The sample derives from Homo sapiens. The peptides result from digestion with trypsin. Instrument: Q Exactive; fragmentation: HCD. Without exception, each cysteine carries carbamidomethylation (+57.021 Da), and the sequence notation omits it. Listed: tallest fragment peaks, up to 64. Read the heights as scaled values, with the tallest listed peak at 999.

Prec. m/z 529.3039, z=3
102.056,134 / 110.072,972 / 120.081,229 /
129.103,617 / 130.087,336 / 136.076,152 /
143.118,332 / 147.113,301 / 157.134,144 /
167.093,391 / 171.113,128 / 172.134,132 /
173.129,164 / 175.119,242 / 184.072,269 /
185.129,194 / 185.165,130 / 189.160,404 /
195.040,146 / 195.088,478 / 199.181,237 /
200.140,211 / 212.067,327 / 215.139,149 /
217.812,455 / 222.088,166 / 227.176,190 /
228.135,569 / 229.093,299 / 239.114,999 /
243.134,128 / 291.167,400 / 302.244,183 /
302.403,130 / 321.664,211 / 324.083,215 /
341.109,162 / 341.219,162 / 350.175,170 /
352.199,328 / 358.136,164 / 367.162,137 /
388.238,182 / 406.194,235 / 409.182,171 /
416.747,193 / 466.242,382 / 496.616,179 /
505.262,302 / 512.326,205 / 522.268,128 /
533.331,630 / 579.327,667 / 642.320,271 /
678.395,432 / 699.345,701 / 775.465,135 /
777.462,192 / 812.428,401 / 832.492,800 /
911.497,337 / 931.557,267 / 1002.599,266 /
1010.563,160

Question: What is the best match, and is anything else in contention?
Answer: NNELIAVGKGSSLKR
Assignment confidence: firm
Other contenders: none found

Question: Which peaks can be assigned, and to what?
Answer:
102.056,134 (imm(E)) / 110.072,972 (?) / 120.081,229 (?) /
129.103,617 (?) / 130.087,336 (?) / 136.076,152 (?) /
143.118,332 (?) / 147.113,301 (?) / 157.134,144 (?) /
167.093,391 (?) / 171.113,128 (?) / 172.134,132 (?) /
173.129,164 (?) / 175.119,242 (y1) / 184.072,269 (?) /
185.129,194 (?) / 185.165,130 (?) / 189.160,404 (?) /
195.040,146 (?) / 195.088,478 (?) / 199.181,237 (?) /
200.140,211 (y3-NH3(2+)) / 212.067,327 (b2-NH3) / 215.139,149 (?) /
217.812,455 (?) / 222.088,166 (?) / 227.176,190 (?) /
228.135,569 (?) / 229.093,299 (b2) / 239.114,999 (?) /
243.134,128 (?) / 291.167,400 (?) / 302.244,183 (?) /
302.403,130 (?) / 321.664,211 (?) / 324.083,215 (?) /
341.109,162 (b3-NH3) / 341.219,162 (?) / 350.175,170 (?) /
352.199,328 (?) / 358.136,164 (b3) / 367.162,137 (?) /
388.238,182 (y7(2+)) / 406.194,235 (?) / 409.182,171 (?) /
416.747,193 (y8(2+)) / 466.242,382 (?) / 496.616,179 (?) /
505.262,302 (?) / 512.326,205 (?) / 522.268,128 (?) /
533.331,630 (?) / 579.327,667 (?) / 642.320,271 (?) /
678.395,432 (?) / 699.345,701 (?) / 775.465,135 (y7) /
777.462,192 (?) / 812.428,401 (?) / 832.492,800 (y8) /
911.497,337 (?) / 931.557,267 (y9) / 1002.599,266 (y10) /
1010.563,160 (?)